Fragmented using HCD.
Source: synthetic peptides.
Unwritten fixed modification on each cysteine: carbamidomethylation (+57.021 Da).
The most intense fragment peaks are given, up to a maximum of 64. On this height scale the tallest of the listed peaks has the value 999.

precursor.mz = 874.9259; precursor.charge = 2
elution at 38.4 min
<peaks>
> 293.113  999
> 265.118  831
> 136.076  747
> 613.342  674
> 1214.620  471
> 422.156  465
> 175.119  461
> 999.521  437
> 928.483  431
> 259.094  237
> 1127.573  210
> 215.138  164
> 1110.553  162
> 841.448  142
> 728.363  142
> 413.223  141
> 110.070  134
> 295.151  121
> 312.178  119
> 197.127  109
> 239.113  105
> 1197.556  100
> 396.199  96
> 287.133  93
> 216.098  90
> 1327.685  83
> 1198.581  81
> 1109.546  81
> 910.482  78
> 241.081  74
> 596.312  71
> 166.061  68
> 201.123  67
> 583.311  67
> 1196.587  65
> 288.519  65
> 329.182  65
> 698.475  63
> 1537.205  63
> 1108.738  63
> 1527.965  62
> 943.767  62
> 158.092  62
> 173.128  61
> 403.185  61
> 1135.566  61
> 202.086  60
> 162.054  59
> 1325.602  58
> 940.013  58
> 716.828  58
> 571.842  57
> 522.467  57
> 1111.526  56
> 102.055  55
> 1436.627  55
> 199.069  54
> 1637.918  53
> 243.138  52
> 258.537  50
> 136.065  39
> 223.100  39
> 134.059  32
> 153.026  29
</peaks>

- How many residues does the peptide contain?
  15 residues.

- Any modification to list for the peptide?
  Nope.

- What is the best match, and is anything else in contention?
  YEELSQASLDSITHR
Estimated confidence: near certain

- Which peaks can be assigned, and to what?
  immonium E (102.055), immonium H (110.070), immonium Y (136.076), y1-NH3 (158.092), int(LS-CO) (173.128), y1 (175.119), int(IT-H2O) (197.127), int(LS) (201.123), int(IT) (215.138), int(SQ) (216.098), int(TH) (239.113), int(EE-H2O) (241.081), int(EE) (259.094), a2 (265.118), int(SQA) (287.133), b2 (293.113), y2-NH3 (295.151), y2 (312.178), int(LSQ) (329.182), y3-NH3 (396.199), int(SLDS) (403.185), y3 (413.223), b3 (422.156), y5-NH3 (596.312), y5 (613.342), y6 (728.363), y7 (841.448), y8-H2O (910.482), y8 (928.483), y9 (999.521), y10-NH3 (1110.553), y10 (1127.573), y11 (1214.620), y12 (1327.685)

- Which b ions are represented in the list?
  b2 and b3.

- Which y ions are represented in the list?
  y1, y2, y3, y5, y6, y7, y8, y9, y10, y11 and y12.